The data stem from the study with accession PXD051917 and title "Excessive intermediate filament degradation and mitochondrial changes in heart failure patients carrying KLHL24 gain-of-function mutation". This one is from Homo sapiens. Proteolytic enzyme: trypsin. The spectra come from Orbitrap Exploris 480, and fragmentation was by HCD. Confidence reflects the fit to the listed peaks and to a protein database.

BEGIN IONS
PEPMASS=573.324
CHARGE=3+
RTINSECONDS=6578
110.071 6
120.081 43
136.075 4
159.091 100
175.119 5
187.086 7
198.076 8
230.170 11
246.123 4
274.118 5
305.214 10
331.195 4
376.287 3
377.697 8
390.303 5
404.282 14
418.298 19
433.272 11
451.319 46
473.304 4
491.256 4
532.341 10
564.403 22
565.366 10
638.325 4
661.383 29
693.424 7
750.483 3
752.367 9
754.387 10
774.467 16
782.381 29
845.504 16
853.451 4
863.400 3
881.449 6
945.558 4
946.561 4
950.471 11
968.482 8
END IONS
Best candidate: [TMTpro]-QVEILNAQQQSR [0.90]
Mods: a TMTpro tag on the N-terminus; Theoretical neutral mass: 1716.9443 Da; Backbone bonds with an ion: 5 of 11; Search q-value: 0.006; Source protein: Centrosomal protein of 290 kDa (CEP290, O15078); Protein positions: 1165-1176
Ion assignments: y1 = 175.119, cleaved tag = 305.214, b1 = 433.272, b2 = 532.341, b3 = 661.383, b4 = 774.467
Likely co-fragmented peptide: [TMTpro]-IFQFQNFTNTR, 3+, precursor 573.98. Ions: y4 = 491.256, b2 = 565.366, y5 = 638.325, b3 = 693.424, y6 = 752.367